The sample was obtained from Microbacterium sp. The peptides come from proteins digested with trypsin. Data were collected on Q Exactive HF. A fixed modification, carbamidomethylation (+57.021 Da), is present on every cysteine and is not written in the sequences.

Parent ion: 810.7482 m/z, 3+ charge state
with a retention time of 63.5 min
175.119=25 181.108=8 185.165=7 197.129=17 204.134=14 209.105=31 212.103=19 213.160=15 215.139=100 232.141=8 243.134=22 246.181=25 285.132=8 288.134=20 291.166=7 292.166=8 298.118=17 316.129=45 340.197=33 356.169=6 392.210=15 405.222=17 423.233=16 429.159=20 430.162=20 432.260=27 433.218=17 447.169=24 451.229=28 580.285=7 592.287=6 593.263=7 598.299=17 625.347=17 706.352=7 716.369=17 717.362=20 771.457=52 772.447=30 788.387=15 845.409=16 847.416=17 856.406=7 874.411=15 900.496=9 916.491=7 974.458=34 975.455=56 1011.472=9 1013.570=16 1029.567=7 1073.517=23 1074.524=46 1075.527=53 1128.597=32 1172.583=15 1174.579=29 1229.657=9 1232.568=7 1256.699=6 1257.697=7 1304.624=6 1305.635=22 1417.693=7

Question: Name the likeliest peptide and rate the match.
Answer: EIAHFFEHYKDLEPNKWVK
Reliability: 99%
Other possibilities: n/a

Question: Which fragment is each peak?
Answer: a2 at 215.139; y6 at 771.457; internal-PNK at 340.197; y9 at 1128.597; b4 at 451.229; y3 at 432.260; y2 at 246.181; b2 at 243.134; b4-H2O at 433.218; b5 at 598.299; internal-PNKWV at 625.347; y8 at 1013.570; a4 at 423.233; b7 at 874.411; y7 at 900.496; b8 at 1011.472; y10 isotope at 1257.697; b5-H2O at 580.285; b7-H2O at 856.406; y10 at 1256.699; internal-AHF at 356.169
Probably co-isolated: EWMVVEEGNAEAVR (2+), giving y1 at 175.119; b2 at 316.129; b3 at 447.169; y7 at 716.369; y8 at 845.409; y9 at 974.458; y10 at 1073.517